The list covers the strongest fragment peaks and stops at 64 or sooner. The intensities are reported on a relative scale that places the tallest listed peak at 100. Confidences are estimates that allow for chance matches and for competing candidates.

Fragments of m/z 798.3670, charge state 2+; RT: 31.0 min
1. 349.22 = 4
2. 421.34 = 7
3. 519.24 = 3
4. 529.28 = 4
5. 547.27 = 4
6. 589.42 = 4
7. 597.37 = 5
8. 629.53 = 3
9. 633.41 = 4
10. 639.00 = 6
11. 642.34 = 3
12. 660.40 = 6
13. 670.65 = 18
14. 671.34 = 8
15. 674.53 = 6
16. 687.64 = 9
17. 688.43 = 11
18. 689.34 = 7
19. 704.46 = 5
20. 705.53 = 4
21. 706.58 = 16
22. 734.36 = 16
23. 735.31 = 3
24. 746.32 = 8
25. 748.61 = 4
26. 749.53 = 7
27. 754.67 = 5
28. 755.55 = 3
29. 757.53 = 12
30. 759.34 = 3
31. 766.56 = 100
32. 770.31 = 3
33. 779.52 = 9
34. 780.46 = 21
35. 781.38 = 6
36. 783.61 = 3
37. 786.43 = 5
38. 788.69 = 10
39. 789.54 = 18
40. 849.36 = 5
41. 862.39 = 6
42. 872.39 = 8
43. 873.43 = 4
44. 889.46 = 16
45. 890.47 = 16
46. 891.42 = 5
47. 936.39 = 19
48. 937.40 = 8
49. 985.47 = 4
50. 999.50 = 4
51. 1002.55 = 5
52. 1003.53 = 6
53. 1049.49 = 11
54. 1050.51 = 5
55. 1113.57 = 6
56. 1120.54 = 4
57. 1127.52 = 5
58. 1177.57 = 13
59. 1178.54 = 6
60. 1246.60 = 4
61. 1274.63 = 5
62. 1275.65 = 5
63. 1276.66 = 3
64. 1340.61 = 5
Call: SPAYGALSDHQFM[Oxidation]R - very high, 99%
Mods: oxidation on M13
Mass error: -0.2 ppm
Protein: methylenetetrahydrofolate reductase (NADH) (CHLRE_10g433600v5, A0A2K3DA10)
Residues: 361-374
Protein's organism: Chlamydomonas reinhardtii
Neutral mass: 1594.719 Da
Residues whose order the peaks leave open: S1-P2, M13-R14
Marked peaks: 597.37 -> y4; 734.36 -> y5; 849.36 -> y6; 936.39 -> y7; 1049.49 -> y8; 1120.54 -> y9; 1177.57 -> y10; 589.42 -> y10^2; 1340.61 -> y11; 706.58 -> y12^2; 547.27 -> b6; 660.40 -> b7; 862.39 -> b9; 999.50 -> b10; 1127.52 -> b11; 1274.63 -> b12; 529.28 -> b6-H2O; 642.34 -> b7-H2O; 519.24 -> a6; 1246.60 -> a12; 789.54 -> prec-H2O^2; 735.31 -> y5 iso1; 937.40 -> y7 iso1; 1050.51 -> y8 iso1; 1178.54 -> y10 iso1; 1275.65 -> b12 iso1

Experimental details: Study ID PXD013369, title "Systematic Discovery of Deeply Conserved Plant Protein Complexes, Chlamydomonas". The sample was prepared from Chlamydomonas reinhardtii. Sample details: run type: fraction series; material: whole cells; fraction: 50. Protease used: trypsin. The fragmentation method was CID. Fragment tolerance: 0.5 m/z.